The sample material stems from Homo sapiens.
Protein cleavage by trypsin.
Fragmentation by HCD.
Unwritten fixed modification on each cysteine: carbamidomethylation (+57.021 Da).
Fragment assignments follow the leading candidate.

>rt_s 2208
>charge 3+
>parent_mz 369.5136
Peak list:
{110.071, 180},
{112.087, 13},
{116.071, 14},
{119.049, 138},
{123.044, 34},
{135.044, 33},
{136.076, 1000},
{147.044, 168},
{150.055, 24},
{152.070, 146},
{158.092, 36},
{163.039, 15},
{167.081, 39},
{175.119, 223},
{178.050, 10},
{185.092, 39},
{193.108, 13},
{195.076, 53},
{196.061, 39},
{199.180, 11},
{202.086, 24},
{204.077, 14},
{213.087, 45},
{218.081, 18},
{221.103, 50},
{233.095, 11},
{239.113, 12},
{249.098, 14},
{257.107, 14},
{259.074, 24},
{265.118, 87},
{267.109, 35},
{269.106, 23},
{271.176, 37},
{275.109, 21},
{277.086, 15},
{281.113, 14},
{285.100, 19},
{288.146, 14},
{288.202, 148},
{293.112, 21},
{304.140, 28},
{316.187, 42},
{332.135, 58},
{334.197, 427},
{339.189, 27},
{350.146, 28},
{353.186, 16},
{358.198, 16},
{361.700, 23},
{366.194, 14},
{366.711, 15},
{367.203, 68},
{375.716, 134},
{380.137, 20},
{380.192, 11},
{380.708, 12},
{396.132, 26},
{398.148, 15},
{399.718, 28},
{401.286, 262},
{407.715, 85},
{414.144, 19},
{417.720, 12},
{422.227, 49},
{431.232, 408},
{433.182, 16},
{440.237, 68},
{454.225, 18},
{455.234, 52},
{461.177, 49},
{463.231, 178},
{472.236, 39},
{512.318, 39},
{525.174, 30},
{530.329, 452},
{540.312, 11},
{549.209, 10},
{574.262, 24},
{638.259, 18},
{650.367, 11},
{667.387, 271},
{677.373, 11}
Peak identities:
ion	m/z
immonium H	110.071
immonium R-NH3	112.087
immonium Y	136.076
y1-NH3	158.092
y1	175.119
int. HE-CO	239.113
int. HE-H2O	249.098
int. M(+15.99)H-CO	257.107
int. EM(+15.99)-H2O	259.074
a2	265.118
int. HE	267.109
y2-NH3	271.176
int. EM(+15.99)	277.086
int. M(+15.99)H	285.100
y2	288.202
b2	293.112
y5^2	334.197
y6-CH4SO^2	375.716
int. HEL	380.192
int. EM(+15.99)H-H2O	396.132
y3	401.286
y6^2	407.715
int. EM(+15.99)H	414.144
y7-CH4SO^2	440.237
y7-H2O^2	463.231
y7^2	472.236
y4-H2O	512.318
y4	530.329
y5-NH3	650.367
y5	667.387
Ranking: {"YEM(+15.99)HELLR": 0.99}
Modifications: oxidation on M3
Elemental formula: C48H75N13O15S
Calculated mass: 1105.5226 Da
Error: -3.3 ppm
Share of listed intensity explained: 65%
Cleavages seen: 7 of 7
Protein match: Protein Z-dependent protease inhibitor (SERPINA10, Q9UK55)
Protein's organism: Homo sapiens
Neutral mass: 1105.519 Da
Order taken from the database: none